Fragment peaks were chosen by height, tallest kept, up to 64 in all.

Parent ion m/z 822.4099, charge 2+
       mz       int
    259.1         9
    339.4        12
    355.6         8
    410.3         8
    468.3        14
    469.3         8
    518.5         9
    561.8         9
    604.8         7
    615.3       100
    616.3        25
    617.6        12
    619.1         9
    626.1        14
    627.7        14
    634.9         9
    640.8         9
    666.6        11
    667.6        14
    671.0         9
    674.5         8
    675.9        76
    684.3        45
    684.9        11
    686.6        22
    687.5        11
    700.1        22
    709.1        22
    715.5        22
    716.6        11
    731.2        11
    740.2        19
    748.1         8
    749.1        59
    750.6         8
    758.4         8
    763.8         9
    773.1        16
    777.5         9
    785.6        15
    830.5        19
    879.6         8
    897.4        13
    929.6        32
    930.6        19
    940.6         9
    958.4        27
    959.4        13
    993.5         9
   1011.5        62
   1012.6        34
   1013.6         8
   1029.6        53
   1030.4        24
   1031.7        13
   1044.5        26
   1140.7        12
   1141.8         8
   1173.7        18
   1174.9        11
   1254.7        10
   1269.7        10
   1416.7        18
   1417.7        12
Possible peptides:
1. VKNEEDDKAPKIEE	near certain, 99%
PTMs: none; Chemical formula: C69H114N18O28; Precursor error: +0.2 ppm; Share of listed intensity explained: 61%; Bond coverage: 12 of 13; Protein's organism: Schizosaccharomyces pombe; Observed mass: 1642.805 Da
Annotated peaks:
- y2-H2O, 259.1
- y4, 518.5
- y5, 615.3
- y5 isotope, 616.3
- b12^2+, 684.3
- y6, 686.6
- y12^2+, 709.1
- b6, 715.5
- b6 isotope, 716.6
- b13^2+, 749.1
- y13^2+, 773.1
- b7, 830.5
- y8, 929.6
- y8 isotope, 930.6
- b8-H2O, 940.6
- b8, 958.4
- b8 isotope, 959.4
- b9-H2O, 1011.5
- b9-H2O isotope, 1012.6
- b9, 1029.6
- b9 isotope, 1030.4
- y9, 1044.5
- y10, 1173.7
- y10 isotope, 1174.9
- b11, 1254.7
- y12, 1416.7
- y12 isotope, 1417.7

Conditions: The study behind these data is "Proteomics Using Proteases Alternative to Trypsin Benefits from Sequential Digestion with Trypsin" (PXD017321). The sample was obtained from Schizosaccharomyces pombe OY26. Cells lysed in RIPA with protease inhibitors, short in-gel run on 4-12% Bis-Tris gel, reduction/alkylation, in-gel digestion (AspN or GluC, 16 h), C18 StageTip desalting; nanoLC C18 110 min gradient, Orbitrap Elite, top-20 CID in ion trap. Sample conditions: strain: oy26; material: whole cell lysate; extract: in-gel digest with GluC. Peptides were generated by digestion with Glu-C. Acquired on LTQ Orbitrap Elite with CID. Fragment tolerance: 0.5 m/z.